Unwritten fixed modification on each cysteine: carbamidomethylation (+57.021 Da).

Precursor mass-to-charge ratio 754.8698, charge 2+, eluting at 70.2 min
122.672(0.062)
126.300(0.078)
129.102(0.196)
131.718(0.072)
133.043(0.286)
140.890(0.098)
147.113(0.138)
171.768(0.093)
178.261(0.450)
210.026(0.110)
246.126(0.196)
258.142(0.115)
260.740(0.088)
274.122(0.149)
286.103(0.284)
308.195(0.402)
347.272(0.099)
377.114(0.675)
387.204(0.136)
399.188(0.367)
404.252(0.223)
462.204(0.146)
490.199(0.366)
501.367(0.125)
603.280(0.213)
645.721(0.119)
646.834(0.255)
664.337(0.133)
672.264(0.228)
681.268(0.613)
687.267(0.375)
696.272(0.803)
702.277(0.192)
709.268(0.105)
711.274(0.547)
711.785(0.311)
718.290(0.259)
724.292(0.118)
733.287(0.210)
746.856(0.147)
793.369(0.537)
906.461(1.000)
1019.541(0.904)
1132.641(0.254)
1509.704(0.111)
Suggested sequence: TDCLLIEMEKEK
Reliability: 99%
PTMs: only the fixed ones; Calculated monoisotopic mass: 1507.7262 Da; Bonds covered: 8 of 11; Protein: Cytochrome P450 2E1 (Cyp2e1, Q05421); Observed mass: 1507.725 Da; Termini: one end was not made by the enzyme; Stretches of unproven order: T1-D2, M8-E9, K10-E11
Marked peaks:
129.10: y1-H2O
133.04: imm. C(cam)
147.11: y1
258.14: y2-H2O
377.11: b3
404.25: y3
462.20: a4
490.20: b4
603.28: b5
646.83: y10 2+
664.34: y5
793.37: y6
906.46: y7
1019.54: y8
1132.64: y9

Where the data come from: The sample derives from Mus musculus. Sample details: material: liver; time: adult; extract: 80S ribosome (monosome) proteins. Cleavage enzyme: trypsin. Instrument: Orbitrap Fusion Lumos (fragmentation by HCD).